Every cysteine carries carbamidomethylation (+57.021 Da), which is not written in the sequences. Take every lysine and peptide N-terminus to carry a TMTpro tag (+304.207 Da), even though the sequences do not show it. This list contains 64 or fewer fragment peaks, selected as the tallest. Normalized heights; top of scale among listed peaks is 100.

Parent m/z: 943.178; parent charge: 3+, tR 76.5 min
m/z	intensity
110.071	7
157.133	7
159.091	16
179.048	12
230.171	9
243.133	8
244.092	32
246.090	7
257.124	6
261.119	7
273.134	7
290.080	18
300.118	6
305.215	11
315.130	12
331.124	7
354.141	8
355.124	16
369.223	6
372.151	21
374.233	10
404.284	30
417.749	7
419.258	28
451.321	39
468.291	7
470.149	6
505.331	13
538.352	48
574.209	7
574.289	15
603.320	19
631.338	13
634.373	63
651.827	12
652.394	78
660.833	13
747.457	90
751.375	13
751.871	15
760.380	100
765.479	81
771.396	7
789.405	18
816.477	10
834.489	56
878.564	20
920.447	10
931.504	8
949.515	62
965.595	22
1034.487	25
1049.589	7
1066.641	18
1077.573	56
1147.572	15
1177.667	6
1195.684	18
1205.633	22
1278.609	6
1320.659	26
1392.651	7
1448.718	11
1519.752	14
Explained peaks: 451.321 [y1 +K] | 538.352 [y2 +S] | 652.394 [y3 +N] | 765.479 [y4 +L] | 878.564 [y5 +I] | 965.595 [y6 +S] | 1066.641 [y7 +T] | 1195.684 [y8 +E] | 404.284 [b1 +V] | 505.331 [b2 +T] | 634.373 [b3 +E] | 747.457 [b4 +L] | 834.489 [b5 +S] | 949.515 [b6 +D] | 1077.573 [b7 +Q] | 1205.633 [b8 +Q] | 1320.659 [b9 +D] | 1448.718 [b10 +Q] | 1519.752 [b11 +A] | 1177.667 [y8-18] | 816.477 [b5-18] | 931.504 [b6-18] | 243.133 [int(EL)] | 244.092 [int(DQ)] | 257.124 [int(QQ)] | 315.130 [int(DQA)] | 331.124 [int(SDQ)] | 372.151 [int(DQQ)] | 305.215 [whole tag]
Best hit: VTELSDQQDQAIETSILNSK (high)
Mods: only the fixed ones
Matched intensity: 65%
Bonds covered: 19 of 19
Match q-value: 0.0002
Protein match: Angiogenic factor with G patch and FHA domains 1 (AGGF1, Q8N302)
Stretches of unproven order: none

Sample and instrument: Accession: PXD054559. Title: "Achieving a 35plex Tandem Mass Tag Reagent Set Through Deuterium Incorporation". Derived from Homo sapiens. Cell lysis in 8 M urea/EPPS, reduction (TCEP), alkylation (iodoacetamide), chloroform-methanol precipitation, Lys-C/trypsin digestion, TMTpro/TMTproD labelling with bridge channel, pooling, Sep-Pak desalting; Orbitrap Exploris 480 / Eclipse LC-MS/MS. The proteins were cleaved with trypsin. Peptides were fragmented with HCD.